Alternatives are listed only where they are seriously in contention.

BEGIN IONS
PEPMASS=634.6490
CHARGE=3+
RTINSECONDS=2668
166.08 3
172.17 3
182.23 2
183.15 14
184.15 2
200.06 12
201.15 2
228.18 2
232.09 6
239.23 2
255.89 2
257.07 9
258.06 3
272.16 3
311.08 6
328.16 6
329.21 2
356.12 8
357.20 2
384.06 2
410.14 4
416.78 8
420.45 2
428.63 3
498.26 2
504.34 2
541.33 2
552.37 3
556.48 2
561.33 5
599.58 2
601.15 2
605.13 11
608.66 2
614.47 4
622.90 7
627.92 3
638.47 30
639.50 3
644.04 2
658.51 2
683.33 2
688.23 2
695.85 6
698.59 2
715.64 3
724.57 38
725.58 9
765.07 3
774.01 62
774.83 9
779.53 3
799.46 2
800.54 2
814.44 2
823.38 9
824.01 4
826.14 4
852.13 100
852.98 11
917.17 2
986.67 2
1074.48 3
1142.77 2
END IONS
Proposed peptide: AQGVVGDALGSDRDSLEGR, 99%
Chemical formula: C76H128N26O31 | Precursor error: +0.7 ppm | Bond coverage: 9 of 18 | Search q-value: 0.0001 | Precursor neutral mass: 1900.925 Da
Fragment matches:
183.15	b2-NH3
200.06	b2
232.09	y2
257.07	b3
328.16	a4
356.12	b4
357.20	b4 M+1
416.78	y7^2
561.33	y5
638.47	y12^2
695.85	y13^2
724.57	y14^2
774.01	y15^2
823.38	y16^2
852.13	y17^2
1074.48	y10-NH3

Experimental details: Sample: Methylorubrum extorquens PA1. Sample details: strain: PA1; material: bacterial cells; setting: in planta (Arabidopsis thaliana phyllosphere). Digestion: trypsin. The mass spectrometer used was Orbitrap Fusion, with HCD as the fragmentation method. Fragments were measured at unit resolution, so match them within 0.5 m/z.